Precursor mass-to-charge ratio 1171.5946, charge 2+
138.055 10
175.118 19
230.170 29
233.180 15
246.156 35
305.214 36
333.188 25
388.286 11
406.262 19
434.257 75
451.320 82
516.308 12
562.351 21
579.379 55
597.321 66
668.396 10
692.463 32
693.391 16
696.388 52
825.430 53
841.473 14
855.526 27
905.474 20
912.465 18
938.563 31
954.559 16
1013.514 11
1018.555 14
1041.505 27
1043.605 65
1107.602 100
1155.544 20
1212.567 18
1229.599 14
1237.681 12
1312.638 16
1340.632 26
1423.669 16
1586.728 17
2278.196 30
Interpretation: (+304.21)-EYVESENGQM(+15.99)YIQK(+304.21)
Certainty: 99%
Calculated mass: 2341.1757 Da
Precursor error: -0.5 ppm
Matched intensity: 62%
Bonds covered: 13 of 13
Protein match: Protein kinase C theta type (Prkcq, Q02111)
Protein's organism: Mus musculus
Neutral mass: 2341.175 Da
Order not shown by the fragments: none
Ion assignments:
138.055 10 ?
175.118 19 ?
230.170 29 ?
233.180 15 ?
246.156 35 ?
305.214 36 whole tag
333.188 25 ?
388.286 11 ?
406.262 19 a1
434.257 75 b1
451.320 82 y1
516.308 12 ?
562.351 21 y2-NH3
579.379 55 y2
597.321 66 b2
668.396 10 a3
692.463 32 y3
693.391 16 ?
696.388 52 b3
825.430 53 b4
841.473 14 ?
855.526 27 y4
905.474 20 ?
912.465 18 b5
938.563 31 y5-CH4SO
954.559 16 ?
1013.514 11 a6
1018.555 14 ?
1041.505 27 b6
1043.605 65 ?
1107.602 100 ?
1155.544 20 b7
1212.567 18 b8
1229.599 14 ?
1237.681 12 y8-CH4SO
1312.638 16 a9
1340.632 26 b9
1423.669 16 b10-CH4SO
1586.728 17 b11-CH4SO
2278.196 30 ?

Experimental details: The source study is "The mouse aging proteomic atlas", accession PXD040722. The sample comes from Mus musculus. Experimental condition: strain: C57BL/6J; genotype: wild type; mixed in run: ages 6, 15, 24 and 30 months. Proteolysis: trypsin. Source instrument: Orbitrap Fusion Lumos.